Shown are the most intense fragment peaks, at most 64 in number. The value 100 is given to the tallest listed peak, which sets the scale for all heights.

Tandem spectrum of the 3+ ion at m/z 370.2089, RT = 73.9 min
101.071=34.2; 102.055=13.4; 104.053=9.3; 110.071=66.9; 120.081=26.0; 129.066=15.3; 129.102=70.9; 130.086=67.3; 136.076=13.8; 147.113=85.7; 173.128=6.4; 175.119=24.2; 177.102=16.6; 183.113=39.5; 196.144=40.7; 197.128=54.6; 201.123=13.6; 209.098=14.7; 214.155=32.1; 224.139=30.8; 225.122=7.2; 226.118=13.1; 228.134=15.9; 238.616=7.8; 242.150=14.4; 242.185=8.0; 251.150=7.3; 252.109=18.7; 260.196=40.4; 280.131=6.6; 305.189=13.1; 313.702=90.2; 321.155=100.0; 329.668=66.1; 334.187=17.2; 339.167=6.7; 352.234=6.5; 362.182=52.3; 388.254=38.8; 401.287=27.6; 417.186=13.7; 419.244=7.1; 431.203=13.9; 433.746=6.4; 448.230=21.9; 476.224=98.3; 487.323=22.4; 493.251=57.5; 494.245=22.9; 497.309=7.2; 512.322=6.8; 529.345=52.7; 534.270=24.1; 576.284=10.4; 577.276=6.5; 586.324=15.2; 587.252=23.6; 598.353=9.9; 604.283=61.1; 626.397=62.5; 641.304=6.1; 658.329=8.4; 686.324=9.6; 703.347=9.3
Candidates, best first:
- ELHNQVQIK | very high
Formula: C48H81N15O15; Mass error: +1.1 ppm; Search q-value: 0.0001; Source protein: Hemolysin, putative (VC_0578, Q9KUE3); Residues: 104-112; Precursor neutral mass: 1107.605 Da; Residues whose order the peaks leave open: E1-L2, H3-Q5
Fragment assignments:
101.071 immonium Q
102.055 a1
110.071 immonium H
129.102 y1-H2O
130.086 y1-NH3
147.113 y1
225.122 b2-H2O
238.616 b4-H2O++
242.185 y2-H2O
260.196 y2
362.182 b3-H2O
388.254 y3
433.746 y7++
476.224 b4-H2O
487.323 y4
493.251 int. LHNQ
598.353 y5-NH3
604.283 b5-H2O
703.347 b6-H2O

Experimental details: Species: Vibrio cholerae O1 biovar El Tor str. N16961. The sample: material: cell lysate immunoprecipitate; genotype: wild type with empty vector control; treatment: anti-FLAG pull-down; medium: LB; time: mid-log phase. Digestion was done with trypsin. Tandem mass spectra were obtained on Q Exactive Plus by means of HCD fragmentation.